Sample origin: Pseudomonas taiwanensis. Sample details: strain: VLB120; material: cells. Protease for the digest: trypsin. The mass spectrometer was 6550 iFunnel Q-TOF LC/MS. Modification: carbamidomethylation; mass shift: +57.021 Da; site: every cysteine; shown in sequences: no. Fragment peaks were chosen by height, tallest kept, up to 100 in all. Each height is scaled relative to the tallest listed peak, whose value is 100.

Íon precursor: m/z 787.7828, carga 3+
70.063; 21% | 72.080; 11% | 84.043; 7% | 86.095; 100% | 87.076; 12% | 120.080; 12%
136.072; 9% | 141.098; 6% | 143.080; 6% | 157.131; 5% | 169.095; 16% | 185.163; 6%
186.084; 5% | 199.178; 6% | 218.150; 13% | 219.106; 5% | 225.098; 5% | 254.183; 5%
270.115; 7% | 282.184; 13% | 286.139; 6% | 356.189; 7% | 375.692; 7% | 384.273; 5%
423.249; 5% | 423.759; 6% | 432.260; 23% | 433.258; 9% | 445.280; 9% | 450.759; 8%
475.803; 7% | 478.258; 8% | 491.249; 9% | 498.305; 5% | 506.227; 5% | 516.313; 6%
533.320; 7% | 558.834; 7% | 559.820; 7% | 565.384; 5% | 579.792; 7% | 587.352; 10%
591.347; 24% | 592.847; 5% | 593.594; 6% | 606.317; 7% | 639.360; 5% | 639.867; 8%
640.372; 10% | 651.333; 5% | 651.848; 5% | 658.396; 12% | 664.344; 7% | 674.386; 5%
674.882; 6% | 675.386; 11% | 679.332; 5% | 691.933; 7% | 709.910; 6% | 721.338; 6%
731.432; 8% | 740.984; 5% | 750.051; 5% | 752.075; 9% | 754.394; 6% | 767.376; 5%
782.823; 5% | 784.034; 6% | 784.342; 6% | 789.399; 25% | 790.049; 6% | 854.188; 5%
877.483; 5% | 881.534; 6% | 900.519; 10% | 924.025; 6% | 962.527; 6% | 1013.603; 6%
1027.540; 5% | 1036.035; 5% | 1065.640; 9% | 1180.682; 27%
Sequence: RPLVVAGTSLADPALIEAAANIAK (99%)
Modifications: none | Theoretical neutral mass: 2360.3427 Da | Precursor error: -6.8 ppm | Share of listed intensity explained: 50% | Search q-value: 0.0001 | From protein: NADH-quinone oxidoreductase (nuoG, A0ABR6V0W8) | Position in protein: 491-514 | Organism: Pseudomonas taiwanensis | Residues whose order the peaks leave open: R1-V5, A6-S9, L10-A11, I16-E17, N21-I22, A23-K24
Fragment ions: immonium L/I = 86.095, b12 = 1180.682, y12(2+) = 591.347, b9-H2O(2+) = 432.260, immonium P = 70.063, internal PAL = 282.184, y2 = 218.150, y7 = 658.396, immonium V = 72.080, y14-H2O(2+) = 675.386, y9 = 900.519, y6 = 587.352, y13-H2O(2+)+i = 640.372, y4 = 445.280, b11 = 1065.640, y13-H2O(2+) = 639.867, b15(2+) = 731.432, y9(2+) = 450.759, b11(2+) = 533.320, b9 = 881.534, y5 = 516.313, b14(2+) = 674.882, y10 = 1013.603, y10-H2O(2+) = 498.305, b13(2+) = 639.360, b5 = 565.384